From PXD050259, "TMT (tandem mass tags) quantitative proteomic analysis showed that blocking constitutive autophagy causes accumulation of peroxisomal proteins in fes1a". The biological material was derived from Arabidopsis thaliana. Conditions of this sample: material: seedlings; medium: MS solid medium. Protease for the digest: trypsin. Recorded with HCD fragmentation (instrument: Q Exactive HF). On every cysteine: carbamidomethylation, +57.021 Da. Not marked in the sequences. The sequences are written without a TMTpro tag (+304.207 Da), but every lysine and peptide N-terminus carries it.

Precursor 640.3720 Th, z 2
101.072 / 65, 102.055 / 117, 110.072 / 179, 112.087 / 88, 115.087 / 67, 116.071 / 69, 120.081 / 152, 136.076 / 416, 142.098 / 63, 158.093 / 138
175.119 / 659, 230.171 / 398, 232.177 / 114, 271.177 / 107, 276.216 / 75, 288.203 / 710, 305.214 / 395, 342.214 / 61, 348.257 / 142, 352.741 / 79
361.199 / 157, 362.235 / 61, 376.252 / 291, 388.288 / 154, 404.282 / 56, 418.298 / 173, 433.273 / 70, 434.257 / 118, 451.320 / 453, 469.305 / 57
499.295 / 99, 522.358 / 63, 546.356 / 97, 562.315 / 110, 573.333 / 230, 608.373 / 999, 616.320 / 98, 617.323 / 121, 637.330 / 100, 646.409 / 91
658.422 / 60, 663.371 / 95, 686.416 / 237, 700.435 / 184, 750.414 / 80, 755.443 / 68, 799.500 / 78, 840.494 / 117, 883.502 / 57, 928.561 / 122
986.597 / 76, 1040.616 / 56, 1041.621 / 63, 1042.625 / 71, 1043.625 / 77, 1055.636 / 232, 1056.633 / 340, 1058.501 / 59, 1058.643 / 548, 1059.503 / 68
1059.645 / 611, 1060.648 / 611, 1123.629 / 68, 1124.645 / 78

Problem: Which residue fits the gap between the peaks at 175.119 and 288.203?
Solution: The difference is 113.084, which corresponds to leucine or isoleucine (L/I), residue mass 113.084.

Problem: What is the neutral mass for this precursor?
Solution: Neutral mass: 1278.729 Da; formula: (m/z − 1.00728) × 2.

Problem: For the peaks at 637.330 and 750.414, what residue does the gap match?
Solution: Gap of 113.084 observed, consistent with residue mass 113.084 for leucine or isoleucine (L/I).

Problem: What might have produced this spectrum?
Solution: AGM(+15.99)GLIELR (99%)

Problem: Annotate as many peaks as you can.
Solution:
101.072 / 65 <?>, 102.055 / 117 <imm. E>, 110.072 / 179 <?>, 112.087 / 88 <imm. R-NH3>, 115.087 / 67 <?>, 116.071 / 69 <?>, 120.081 / 152 <?>, 136.076 / 416 <?>, 142.098 / 63 <?>, 158.093 / 138 <y1-NH3>
175.119 / 659 <y1>, 230.171 / 398 <?>, 232.177 / 114 <?>, 271.177 / 107 <y2-NH3>, 276.216 / 75 <?>, 288.203 / 710 <y2>, 305.214 / 395 <cleaved tag>, 342.214 / 61 <?>, 348.257 / 142 <a1>, 352.741 / 79 <?>
361.199 / 157 <?>, 362.235 / 61 <?>, 376.252 / 291 <b1>, 388.288 / 154 <?>, 404.282 / 56 <?>, 418.298 / 173 <?>, 433.273 / 70 <b2>, 434.257 / 118 <?>, 451.320 / 453 <?>, 469.305 / 57 <LIEL internal>
499.295 / 99 <?>, 522.358 / 63 <?>, 546.356 / 97 <?>, 562.315 / 110 <?>, 573.333 / 230 <b4-CH4SO>, 608.373 / 999 <p-CH4SO^2+>, 616.320 / 98 <?>, 617.323 / 121 <?>, 637.330 / 100 <b4>, 646.409 / 91 <?>
658.422 / 60 <?>, 663.371 / 95 <?>, 686.416 / 237 <b5-CH4SO>, 700.435 / 184 <y6>, 750.414 / 80 <b5>, 755.443 / 68 <?>, 799.500 / 78 <b6-CH4SO>, 840.494 / 117 <y8-CH4SO>, 883.502 / 57 <?>, 928.561 / 122 <?>
986.597 / 76 <?>, 1040.616 / 56 <?>, 1041.621 / 63 <b8-CH4SO>, 1042.625 / 71 <b8-CH4SO isotope>, 1043.625 / 77 <b8-CH4SO 2nd isotope>, 1055.636 / 232 <?>, 1056.633 / 340 <?>, 1058.501 / 59 <?>, 1058.643 / 548 <?>, 1059.503 / 68 <?>
1059.645 / 611 <?>, 1060.648 / 611 <?>, 1123.629 / 68 <?>, 1124.645 / 78 <?>

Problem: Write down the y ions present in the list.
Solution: y1, y2 and y6.

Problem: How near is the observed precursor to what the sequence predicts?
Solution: Calculated m/z 640.3718 implies an error of +0.3 ppm.